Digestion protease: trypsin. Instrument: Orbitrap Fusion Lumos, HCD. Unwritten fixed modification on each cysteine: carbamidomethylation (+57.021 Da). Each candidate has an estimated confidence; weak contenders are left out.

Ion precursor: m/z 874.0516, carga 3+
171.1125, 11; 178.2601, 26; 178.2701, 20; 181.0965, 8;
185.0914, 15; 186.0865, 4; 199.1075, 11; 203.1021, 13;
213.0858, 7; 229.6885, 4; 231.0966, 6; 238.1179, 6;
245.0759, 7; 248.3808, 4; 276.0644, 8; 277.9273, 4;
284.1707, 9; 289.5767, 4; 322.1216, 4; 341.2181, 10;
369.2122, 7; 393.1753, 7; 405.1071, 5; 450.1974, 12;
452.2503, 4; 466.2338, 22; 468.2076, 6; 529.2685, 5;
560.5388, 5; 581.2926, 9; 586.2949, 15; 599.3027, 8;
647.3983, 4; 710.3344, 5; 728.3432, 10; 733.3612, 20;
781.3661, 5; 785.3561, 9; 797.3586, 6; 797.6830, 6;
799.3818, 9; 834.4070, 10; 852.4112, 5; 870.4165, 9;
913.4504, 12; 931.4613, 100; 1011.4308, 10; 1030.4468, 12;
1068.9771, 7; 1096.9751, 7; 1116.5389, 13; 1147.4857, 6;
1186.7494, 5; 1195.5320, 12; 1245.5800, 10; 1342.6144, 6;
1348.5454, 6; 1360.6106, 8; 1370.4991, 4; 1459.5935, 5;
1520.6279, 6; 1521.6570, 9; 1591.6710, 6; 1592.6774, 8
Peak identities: 284.1707 -> y2 +HK; 529.2685 -> y5 +SSA; 586.2949 -> y6 +G; 733.3612 -> y7 +F; 834.4070 -> y8 +T; 931.4613 -> y9 +P; 466.2338 -> y9²⁺; 1116.5389 -> y11 +GQ; 1245.5800 -> y12 +E; 1360.6106 -> y13 +D; 1520.6279 -> y14 +C; 1591.6710 -> y15 +A; 1011.4308 -> y19²⁺; 1195.5320 -> y23²⁺; 797.3586 -> y23³⁺; 231.0966 -> b2 +ET; 599.3027 -> b6; 913.4504 -> y9-H2O; 213.0858 -> b2-H2O; 468.2076 -> b5-H2O; 581.2926 -> b6-H2O; 203.1021 -> a2; 171.1125 -> int(GL); 181.0965 -> int(TP-H2O); 186.0865 -> int(GQ); 199.1075 -> int(TP); 245.0759 -> int(DE); 276.0644 -> int(CD); 369.2122 -> int(PTGL); 393.1753 -> int(TFGS); 405.1071 -> int(CDE); 1592.6774 -> y15 M+1
Proposed peptide: ETPTGLTEEAACDEGQPTFGSSAHK (confidence 0.98)
Mods: only the fixed ones
Molecular formula: C108H166N30O44S
Theoretical neutral mass: 2619.1395 Da
Mass error: -2.5 ppm
Explained intensity: 61%
Bond coverage: 13 of 24
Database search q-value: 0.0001
Order not shown by the fragments: E1-T2, P3-L6, T7-A10, G15-Q16, S21-A23, H24-K25